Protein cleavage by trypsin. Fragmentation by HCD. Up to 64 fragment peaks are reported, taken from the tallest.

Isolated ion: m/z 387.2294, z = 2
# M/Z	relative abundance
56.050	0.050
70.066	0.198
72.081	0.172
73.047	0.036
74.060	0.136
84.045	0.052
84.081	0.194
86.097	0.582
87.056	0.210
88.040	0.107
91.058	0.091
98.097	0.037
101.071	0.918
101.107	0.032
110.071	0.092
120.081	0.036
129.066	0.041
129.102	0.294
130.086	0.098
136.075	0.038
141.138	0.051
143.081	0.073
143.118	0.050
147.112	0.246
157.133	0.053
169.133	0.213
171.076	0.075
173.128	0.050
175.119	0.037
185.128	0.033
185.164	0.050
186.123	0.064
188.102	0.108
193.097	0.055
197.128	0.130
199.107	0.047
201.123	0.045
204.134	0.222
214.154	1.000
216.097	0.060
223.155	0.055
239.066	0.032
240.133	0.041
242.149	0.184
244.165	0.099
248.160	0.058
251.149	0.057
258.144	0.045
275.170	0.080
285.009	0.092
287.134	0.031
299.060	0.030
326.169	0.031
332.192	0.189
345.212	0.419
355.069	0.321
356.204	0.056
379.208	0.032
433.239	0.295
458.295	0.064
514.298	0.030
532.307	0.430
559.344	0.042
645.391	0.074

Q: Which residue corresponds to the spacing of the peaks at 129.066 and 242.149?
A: The gap amounts to 113.083; the matching residue is leucine or isoleucine (L/I) at residue mass 113.084.

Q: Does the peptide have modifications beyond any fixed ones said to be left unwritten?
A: Reportable modification: yes; carbamidomethylation on the N-terminus.

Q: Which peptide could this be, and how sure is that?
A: (cam)-ALVTGAGK (0.85)

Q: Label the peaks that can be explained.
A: a2 at 214.154 | a1 at 101.071 | imm. L/I at 86.097 | y6 at 532.307 | y5 at 433.239 | y1-18 at 129.102 | y1 at 147.112 | y2 at 204.134 | imm. K-17 at 84.081 | y4 at 332.192 | b2 at 242.149 | imm. V at 72.081 | imm. T at 74.060 | y1-17 at 130.086 | y3 at 275.170 | y7 at 645.391 | y2-18 at 186.123 | internal-VT-28 at 173.128 | y3-17 at 258.144 | internal-VT at 201.123 | b1 at 129.066 | imm. K at 101.107 | internal-TGAG at 287.134 | y6-18 at 514.298

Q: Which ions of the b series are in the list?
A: b1 and b2.

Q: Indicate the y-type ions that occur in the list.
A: y1, y2, y3, y4, y5, y6 and y7.